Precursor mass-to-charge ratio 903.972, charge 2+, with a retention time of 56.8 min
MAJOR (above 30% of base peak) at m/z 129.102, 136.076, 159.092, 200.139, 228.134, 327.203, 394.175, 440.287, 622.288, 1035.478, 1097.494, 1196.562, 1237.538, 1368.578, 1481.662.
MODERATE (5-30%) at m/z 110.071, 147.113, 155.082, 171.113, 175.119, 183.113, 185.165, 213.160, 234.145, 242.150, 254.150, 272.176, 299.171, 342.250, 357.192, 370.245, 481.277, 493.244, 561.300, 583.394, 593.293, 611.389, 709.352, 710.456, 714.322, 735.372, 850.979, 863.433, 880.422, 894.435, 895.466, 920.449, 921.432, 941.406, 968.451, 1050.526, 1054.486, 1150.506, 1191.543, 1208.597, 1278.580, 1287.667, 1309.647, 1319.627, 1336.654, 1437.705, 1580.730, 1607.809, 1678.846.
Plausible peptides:
1. KAGLQIVEMQELYER - very high
Formula: C79H131N21O25S; Explained intensity: 30%; Taxon: Sulfurospirillum multivorans
Annotation: 200.14: b2 | 1196.56: y9 | 136.08: imm. Y | 1097.49: y8 | 1309.65: y10 | 968.45: y7 | 1437.71: y11 | 895.47: p-NH3^2 | 175.12: y1 | 611.39: b6 | 370.25: b4 | 242.15: internal AGL | 1607.81: y13 | 1678.85: y14 | 299.17: internal GLQ | 709.35: y5 | 710.46: b7 | 183.11: b2-NH3 | 583.39: a6 | 481.28: b5-NH3 | 342.25: a4
Probably co-isolated: NIVLMSDGDQIEVC(cam)SK, charge 2, m/z 904.43; its peaks: 147.11: y1 | 228.13: b2 | 234.15: y2 | 327.20: b3 | 394.18: y3 | 440.29: b4 | 493.24: y4 | 622.29: y5 | 735.37: y6 | 863.43: y7 | 1035.48: y9 | 1150.51: y10 | 1237.54: y11 | 1368.58: y12 | 1481.66: y13 | 1580.73: y14

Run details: The study covers Sulfurospirillum multivorans and Sulfurospirillum cavolei NBRC 109482. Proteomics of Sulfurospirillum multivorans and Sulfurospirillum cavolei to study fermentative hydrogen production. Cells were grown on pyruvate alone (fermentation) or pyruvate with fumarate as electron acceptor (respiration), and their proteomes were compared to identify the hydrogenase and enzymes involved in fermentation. The sample: material: cells; extract: crude extract, short SDS gel cleanup. Digestion enzyme: trypsin. The mass spectrometer used was Orbitrap Fusion, with HCD as the fragmentation method.